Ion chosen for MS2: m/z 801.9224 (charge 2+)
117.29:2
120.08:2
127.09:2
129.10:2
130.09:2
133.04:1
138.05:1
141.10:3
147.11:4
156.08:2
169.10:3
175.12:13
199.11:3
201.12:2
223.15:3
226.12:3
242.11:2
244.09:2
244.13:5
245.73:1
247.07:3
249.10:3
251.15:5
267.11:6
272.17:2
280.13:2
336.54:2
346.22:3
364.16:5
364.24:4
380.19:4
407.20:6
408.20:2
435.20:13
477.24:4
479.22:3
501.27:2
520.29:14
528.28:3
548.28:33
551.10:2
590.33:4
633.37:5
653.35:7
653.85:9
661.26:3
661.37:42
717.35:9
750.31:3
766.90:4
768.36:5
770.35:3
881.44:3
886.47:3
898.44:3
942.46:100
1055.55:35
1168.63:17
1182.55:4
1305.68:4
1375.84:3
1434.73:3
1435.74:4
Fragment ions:
  141.10 a(2)
  169.10 b(2)
  175.12 y(1)
  199.11 int. PT
  223.15 int. HI-CO
  226.12 int. PQ
  249.10 int. EH-H2O
  251.15 int. HI
  267.11 int. EH
  280.13 b(3)-H2O
  364.16 int. PEH
  364.24 int. HII
  380.19 int. EHI
  407.20 a(4)
  435.20 b(4)
  477.24 int. PEHI
  520.29 a(5)
  528.28 y(9)^2+
  548.28 b(5)
  590.33 int. PEHII
  633.37 a(6)
  653.35 y(11)^2+
  653.85 y(11)^2+ iso1
  661.37 b(6)
  717.35 y(6)
  886.47 b(8)
  942.46 y(8)
  1055.55 y(9)
  1168.63 y(10)
  1305.68 y(11)
  1434.73 y(12)
  1435.74 y(12) iso1
Proposed sequence: APEHIIPQPTQTDR
How sure: 99%
PTMs: none
Molecular formula: C69H111N21O23
Calculated mass: 1601.8162 Da
Precursor error: +8.8 ppm
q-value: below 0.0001
Order taken from the database: A1-P2, P7-Q8, P9-D13

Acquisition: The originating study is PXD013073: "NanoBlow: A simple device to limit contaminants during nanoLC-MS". The sample was prepared from Mus musculus. Whole mouse brain lysed in SDC, reduced/alkylated, trypsin digested, HLB-SPE cleanup; Easy-nLC 1000 with 7 cm C18-AQ column, 12 or 120 min gradients, Q Exactive positive mode, top-15 DDA HCD. The proteins had been digested by trypsin. Acquired on Q Exactive with HCD.